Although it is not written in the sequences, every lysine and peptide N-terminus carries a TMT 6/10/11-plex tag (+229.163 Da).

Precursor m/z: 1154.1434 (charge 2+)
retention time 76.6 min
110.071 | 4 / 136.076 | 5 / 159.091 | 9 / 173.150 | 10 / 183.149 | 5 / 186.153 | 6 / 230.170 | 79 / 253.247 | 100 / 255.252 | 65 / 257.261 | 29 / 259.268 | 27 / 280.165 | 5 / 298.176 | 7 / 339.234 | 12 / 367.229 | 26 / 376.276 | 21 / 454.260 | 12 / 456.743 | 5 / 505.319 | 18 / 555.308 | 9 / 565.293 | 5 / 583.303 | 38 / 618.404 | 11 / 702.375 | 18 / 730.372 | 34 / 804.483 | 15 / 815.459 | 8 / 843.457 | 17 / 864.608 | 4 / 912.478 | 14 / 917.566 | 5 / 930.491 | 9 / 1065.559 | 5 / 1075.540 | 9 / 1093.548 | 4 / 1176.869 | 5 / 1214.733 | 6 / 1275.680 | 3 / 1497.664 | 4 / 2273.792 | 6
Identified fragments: {"y1": 376.276, "y2": 505.319, "y3": 618.404, "y4": 804.483, "y5": 917.566, "y8": 1214.733, "b1": 367.229, "b2": 454.260, "b3": 583.303, "b4": 730.372, "b5": 843.457, "b6": 930.491, "b7": 1093.548, "b3-H2O": 565.293, "b6-H2O": 912.478, "b7-H2O": 1075.540, "a1": 339.234, "a3": 555.308, "a4": 702.375, "a5": 815.459, "a7": 1065.559, "int(PIS-H2O)": 280.165, "int(PIS)": 298.176, "imm H": 110.071, "imm Y": 136.076, "imm W": 159.091, "whole tag": 230.170}
Possible peptides:
1. HSEFISYPISLWIEK: confident, 99%
Mods: only the fixed ones
Formula: C105[13C]8H169N21[15N]2O28
Matched intensity: 60%
Bonds covered: 12 of 14
Measured neutral mass: 2306.272 Da
Order not fixed by the main ion series: P8-S10

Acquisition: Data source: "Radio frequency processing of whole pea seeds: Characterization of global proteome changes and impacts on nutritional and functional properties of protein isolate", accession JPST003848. The sample analysed here came from Lathyrus oleraceus subsp. oleraceus. Digestion protease: trypsin. Instrument = Q Exactive.